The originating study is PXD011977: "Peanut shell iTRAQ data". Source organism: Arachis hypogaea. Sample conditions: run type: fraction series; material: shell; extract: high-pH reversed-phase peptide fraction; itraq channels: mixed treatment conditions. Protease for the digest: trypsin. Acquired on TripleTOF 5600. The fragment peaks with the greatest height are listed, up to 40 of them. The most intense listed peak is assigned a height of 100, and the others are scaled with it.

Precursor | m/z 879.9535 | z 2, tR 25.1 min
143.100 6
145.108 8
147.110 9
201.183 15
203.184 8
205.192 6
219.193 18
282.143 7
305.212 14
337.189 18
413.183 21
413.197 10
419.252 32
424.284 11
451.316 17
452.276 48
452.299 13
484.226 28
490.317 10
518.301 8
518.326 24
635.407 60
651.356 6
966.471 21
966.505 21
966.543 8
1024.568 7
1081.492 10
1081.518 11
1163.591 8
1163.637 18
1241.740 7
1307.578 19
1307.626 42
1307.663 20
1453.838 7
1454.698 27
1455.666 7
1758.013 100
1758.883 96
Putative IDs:
1) [iTRAQ8plex]-FPEN[Deamidated]SVELYAER	40%
Neutral mass: 1757.892 Da
Peak annotations:
- b1, 452.276
- y11, 1307.626
- y8, 966.505
- a1, 424.284
- y9, 1081.518
- y5, 651.356